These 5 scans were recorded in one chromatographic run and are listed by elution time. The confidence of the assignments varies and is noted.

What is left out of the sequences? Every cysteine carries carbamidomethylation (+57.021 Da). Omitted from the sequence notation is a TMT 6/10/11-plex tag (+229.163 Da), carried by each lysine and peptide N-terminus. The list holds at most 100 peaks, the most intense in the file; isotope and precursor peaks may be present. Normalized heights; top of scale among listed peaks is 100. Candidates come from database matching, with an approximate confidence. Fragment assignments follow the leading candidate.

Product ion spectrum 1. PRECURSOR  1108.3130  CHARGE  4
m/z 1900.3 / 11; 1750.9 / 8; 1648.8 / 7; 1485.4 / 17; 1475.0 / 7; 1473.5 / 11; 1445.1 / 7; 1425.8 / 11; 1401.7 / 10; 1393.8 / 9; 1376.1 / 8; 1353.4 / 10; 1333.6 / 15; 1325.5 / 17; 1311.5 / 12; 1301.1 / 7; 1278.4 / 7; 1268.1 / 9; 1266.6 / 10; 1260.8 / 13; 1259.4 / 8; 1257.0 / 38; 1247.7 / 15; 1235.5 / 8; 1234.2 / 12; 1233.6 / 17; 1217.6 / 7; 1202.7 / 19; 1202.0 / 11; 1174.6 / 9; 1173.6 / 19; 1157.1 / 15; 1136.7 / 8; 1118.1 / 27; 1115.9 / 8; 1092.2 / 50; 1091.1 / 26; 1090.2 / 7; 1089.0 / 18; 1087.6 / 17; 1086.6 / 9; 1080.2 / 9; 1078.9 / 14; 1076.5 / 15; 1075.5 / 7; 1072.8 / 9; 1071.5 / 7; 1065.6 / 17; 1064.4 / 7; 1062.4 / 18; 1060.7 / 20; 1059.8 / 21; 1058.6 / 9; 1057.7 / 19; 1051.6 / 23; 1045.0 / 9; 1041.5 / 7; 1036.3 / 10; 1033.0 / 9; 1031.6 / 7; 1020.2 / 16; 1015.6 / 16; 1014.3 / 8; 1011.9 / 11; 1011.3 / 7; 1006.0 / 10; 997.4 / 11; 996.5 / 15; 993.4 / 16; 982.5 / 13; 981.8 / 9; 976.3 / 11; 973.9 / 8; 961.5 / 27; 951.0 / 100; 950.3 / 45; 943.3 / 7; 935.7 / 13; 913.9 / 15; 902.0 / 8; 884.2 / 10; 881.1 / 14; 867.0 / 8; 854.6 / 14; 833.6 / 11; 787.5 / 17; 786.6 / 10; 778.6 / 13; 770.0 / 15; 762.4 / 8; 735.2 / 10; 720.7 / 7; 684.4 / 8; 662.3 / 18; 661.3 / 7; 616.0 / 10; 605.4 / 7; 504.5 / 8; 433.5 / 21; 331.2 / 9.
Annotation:
- y4, 662.3
- y7, 961.5
- y9, 1173.6
- y10, 1260.8
- b9²⁺, 605.4
- b11²⁺, 735.2
- b12²⁺, 778.6
- b15²⁺, 951.0
- b17²⁺, 1072.8
- b19²⁺, 1202.7
- b21²⁺, 1266.6
- b25²⁺, 1445.1
- b26²⁺, 1473.5
- b31³⁺, 1157.1
- y9 M+1, 1174.6
Match: GRLPVNNQTMQSTQDPM(ox)IFAGGDLAGSHSIVEAVNDGK isolated at M+1 - 0.80 or other - 0.20

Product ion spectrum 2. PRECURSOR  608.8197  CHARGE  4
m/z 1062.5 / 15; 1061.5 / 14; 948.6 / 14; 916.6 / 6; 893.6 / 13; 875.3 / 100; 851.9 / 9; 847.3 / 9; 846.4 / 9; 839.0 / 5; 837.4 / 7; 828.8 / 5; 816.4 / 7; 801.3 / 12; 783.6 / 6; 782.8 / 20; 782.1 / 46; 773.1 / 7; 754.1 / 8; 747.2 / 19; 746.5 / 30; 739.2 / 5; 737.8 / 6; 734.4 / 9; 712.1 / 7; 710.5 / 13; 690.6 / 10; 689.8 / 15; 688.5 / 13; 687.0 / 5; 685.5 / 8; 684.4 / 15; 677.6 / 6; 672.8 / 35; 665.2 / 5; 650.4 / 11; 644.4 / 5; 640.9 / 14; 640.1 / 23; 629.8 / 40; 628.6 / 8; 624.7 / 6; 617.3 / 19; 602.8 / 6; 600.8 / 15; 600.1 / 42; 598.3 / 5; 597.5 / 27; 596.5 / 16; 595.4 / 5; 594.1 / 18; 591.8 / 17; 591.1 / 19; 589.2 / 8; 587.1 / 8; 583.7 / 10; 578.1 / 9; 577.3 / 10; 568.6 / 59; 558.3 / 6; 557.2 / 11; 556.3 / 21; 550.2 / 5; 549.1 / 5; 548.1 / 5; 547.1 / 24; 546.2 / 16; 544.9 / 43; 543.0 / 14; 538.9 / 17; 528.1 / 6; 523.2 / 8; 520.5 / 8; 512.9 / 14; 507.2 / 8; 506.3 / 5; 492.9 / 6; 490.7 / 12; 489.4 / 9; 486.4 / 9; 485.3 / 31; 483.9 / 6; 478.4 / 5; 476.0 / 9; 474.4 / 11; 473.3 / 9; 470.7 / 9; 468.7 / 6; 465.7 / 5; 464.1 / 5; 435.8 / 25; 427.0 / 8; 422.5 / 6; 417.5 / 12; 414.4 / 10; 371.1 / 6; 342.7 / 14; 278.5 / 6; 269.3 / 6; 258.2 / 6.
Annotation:
- y4, 546.2
- y5, 617.3
- y7, 801.3
- y8, 916.6
- y10²⁺, 591.8
- y11²⁺, 640.1
- y12²⁺, 689.8
- y13²⁺, 746.5
- y14²⁺, 782.1
- y15²⁺, 846.4
- y16²⁺, 875.3
- b2, 414.4
- b3, 485.3
- b4, 556.3
- b5, 684.4
- b10²⁺, 577.3
- b14²⁺, 816.4
- b15²⁺, 851.9
- b10-H2O²⁺, 568.6
- b3 M+1, 486.4
- b5 M+1, 685.5
Match: AIAAQGEALVPEVDALAELER + a calcium ion in place of two protons (+37.947 Da) (site open) - 0.90

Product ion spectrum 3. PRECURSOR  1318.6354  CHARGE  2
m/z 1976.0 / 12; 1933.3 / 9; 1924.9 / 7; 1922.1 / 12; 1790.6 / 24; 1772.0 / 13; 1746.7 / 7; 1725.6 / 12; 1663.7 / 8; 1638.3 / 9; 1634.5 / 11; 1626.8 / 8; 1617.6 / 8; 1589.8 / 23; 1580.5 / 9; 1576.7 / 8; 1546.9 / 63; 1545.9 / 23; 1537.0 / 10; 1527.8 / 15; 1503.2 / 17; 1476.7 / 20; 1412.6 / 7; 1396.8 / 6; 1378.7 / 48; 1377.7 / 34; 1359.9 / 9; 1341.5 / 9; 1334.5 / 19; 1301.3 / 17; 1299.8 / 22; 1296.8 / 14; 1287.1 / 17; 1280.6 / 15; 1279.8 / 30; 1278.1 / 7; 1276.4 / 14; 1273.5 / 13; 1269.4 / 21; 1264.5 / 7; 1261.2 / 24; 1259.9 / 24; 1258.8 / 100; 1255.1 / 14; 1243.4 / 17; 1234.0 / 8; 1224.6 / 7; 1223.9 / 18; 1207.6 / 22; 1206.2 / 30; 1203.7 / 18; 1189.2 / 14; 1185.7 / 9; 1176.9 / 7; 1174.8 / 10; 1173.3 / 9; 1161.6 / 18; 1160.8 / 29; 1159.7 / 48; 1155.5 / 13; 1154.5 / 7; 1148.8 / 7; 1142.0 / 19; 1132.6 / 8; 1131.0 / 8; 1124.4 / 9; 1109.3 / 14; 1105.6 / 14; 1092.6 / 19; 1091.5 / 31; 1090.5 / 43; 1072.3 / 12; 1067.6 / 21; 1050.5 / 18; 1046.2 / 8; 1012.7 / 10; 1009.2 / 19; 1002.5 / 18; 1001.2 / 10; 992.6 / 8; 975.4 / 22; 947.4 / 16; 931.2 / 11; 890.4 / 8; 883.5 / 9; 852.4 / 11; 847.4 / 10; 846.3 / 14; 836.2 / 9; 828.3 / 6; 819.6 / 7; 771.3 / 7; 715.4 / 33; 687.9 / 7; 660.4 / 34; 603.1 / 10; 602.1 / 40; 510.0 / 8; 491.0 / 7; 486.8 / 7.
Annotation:
- y6, 660.4
- y8, 890.4
- y10, 1090.5
- y12, 1276.4
- y13, 1377.7
- y14, 1476.7
- y15, 1589.8
- b4, 602.1
- b5, 715.4
- b6, 846.3
- b7, 975.4
- b9, 1159.7
- b10, 1258.8
- b11, 1359.9
- b13, 1545.9
- b17, 1976.0
- y7-H2O, 771.3
- y9-NH3, 1002.5
- b6-H2O, 828.3
- b13-H2O, 1527.8
- a7, 947.4
- b4 M+1, 603.1
- y10 M+1, 1091.5
- b9 M+1, 1160.8
- b10 M+1, 1259.9
Match: AGEDLMEALVTADAETEALDDAR isolated at M+1 - 0.99

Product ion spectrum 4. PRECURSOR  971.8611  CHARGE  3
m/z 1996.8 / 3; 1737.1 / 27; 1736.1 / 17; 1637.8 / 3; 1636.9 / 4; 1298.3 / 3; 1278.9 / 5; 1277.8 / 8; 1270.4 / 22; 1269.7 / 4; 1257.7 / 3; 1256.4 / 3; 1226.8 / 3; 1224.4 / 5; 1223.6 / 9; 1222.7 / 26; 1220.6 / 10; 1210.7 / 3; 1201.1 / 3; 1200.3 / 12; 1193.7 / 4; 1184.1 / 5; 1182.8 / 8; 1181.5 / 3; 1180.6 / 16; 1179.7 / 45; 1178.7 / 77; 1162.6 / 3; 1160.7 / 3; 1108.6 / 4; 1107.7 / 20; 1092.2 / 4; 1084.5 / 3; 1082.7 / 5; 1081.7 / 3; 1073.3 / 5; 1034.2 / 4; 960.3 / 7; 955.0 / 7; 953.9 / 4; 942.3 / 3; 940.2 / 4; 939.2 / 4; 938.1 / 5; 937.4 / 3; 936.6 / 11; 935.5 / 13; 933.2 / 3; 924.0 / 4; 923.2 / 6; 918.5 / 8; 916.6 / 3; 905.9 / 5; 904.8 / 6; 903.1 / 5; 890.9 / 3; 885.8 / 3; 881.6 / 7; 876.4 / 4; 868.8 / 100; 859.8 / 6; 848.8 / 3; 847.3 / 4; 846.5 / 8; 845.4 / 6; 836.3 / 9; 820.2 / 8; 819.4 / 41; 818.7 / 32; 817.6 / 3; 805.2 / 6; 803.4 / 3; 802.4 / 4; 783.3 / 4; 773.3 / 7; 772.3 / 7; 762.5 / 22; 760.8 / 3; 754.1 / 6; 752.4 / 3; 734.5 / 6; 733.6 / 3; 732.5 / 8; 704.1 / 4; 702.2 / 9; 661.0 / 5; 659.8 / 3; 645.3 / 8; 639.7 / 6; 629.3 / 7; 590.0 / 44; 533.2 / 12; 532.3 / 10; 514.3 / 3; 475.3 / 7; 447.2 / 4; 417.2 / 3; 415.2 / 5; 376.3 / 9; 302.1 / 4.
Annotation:
- y1, 376.3
- y2, 475.3
- y3, 532.3
- y4, 645.3
- y5, 732.5
- y7, 918.5
- y8, 1081.7
- y9, 1178.7
- y9²⁺, 590.0
- y10, 1277.8
- y14²⁺, 846.5
- b6, 935.5
- b8, 1107.7
- b9, 1222.7
- b12²⁺, 762.5
- b13, 1636.9
- b13²⁺, 819.4
- b14, 1736.1
- b14²⁺, 868.8
- b17²⁺, 1034.2
- b21²⁺, 1220.6
- y9-H2O, 1160.7
- b20-H2O²⁺, 1182.8
- y5 M+1, 733.6
- b8 M+1, 1108.6
- y9 M+1, 1179.7
- b9 M+1, 1223.6
- y10 M+1, 1278.9
- b13 M+1, 1637.8
Match: SVQDLYTADPFGLVPYAN(deam)SLGVK - 0.98

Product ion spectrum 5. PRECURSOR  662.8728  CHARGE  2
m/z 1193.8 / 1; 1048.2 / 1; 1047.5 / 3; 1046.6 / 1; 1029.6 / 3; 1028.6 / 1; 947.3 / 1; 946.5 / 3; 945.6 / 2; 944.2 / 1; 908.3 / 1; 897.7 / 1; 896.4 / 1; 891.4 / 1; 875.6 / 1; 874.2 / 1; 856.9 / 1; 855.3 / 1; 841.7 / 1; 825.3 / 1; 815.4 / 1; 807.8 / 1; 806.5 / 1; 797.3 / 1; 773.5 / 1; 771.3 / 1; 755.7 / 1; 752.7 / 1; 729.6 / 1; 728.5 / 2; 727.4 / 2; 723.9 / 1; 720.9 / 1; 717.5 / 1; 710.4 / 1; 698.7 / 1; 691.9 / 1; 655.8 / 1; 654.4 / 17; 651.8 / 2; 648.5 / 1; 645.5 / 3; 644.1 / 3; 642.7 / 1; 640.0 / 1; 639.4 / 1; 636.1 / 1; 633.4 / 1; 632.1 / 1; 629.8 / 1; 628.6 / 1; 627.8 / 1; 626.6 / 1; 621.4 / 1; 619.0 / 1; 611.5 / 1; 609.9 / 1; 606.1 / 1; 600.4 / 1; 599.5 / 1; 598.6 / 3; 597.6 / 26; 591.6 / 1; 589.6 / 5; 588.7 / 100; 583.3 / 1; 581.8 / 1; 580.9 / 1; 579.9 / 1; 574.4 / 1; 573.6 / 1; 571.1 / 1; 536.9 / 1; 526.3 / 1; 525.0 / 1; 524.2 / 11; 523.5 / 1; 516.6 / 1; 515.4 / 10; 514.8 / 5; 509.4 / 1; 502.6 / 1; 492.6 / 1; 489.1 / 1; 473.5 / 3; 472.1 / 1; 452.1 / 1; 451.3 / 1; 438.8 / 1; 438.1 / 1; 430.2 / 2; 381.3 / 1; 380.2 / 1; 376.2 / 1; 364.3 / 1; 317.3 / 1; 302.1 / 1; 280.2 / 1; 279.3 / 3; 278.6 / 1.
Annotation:
- y2, 279.3
- b8-NH3, 1029.6
Match: SLPAEFATFL - 0.90

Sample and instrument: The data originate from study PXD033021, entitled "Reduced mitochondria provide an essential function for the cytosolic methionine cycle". Sampled organism(s): Paratrimastix pyriformis. Sample conditions: material: cells; tmt channels: differential centrifugation subcellular fractions (LOPIT). Digestion of the proteins employed trypsin. The fragmentation method was CID, and the measurements were made on Orbitrap Fusion. Fragment m/z values are accurate only to about 0.5.